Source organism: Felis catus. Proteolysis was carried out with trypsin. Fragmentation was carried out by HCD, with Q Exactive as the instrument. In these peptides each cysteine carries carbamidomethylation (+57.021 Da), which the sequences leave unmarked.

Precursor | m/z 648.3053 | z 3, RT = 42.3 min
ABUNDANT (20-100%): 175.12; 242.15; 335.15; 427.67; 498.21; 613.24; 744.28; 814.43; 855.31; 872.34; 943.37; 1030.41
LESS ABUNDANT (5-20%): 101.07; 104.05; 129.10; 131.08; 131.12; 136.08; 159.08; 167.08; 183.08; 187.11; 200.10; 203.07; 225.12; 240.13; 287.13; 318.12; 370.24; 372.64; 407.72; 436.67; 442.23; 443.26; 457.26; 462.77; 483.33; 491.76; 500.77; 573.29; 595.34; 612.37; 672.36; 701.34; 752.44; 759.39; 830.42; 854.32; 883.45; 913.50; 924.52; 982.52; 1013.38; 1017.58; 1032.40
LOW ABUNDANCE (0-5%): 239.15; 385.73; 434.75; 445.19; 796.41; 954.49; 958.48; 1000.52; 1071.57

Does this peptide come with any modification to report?
No, none.

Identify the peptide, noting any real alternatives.
IQKLESDVSAQMDYCR
Estimated confidence: very strong
Could also be: n/a

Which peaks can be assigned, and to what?
imm(Q): 101.07
imm(M): 104.05
int(SA-CO): 131.08
imm(Y): 136.08
int(SA): 159.08
y1: 175.12
int(VS): 187.11
int(AQ): 200.10
int(SD): 203.07
b2-NH3: 225.12
b2: 242.15
int(SAQ): 287.13
y2-NH3: 318.12
y2: 335.15
b3: 370.24
y5(2+): 372.64
b7(2+): 407.72
y6-H2O(2+): 427.67
y6(2+): 436.67
int(LESD): 445.19
b8(2+): 457.26
b4: 483.33
b9-H2O(2+): 491.76
y3: 498.21
b9(2+): 500.77
b5-NH3: 595.34
b5: 612.37
y4: 613.24
y5: 744.28
b7-H2O: 796.41
b7: 814.43
y6-H2O: 854.32
y6-NH3: 855.31
y6: 872.34
b8: 913.50
y7: 943.37
b9-H2O: 982.52
b9: 1000.52
y8-NH3: 1013.38
y8: 1030.41
b10: 1071.57

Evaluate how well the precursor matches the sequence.
A theoretical m/z of 648.3048 puts the error at +0.8 ppm.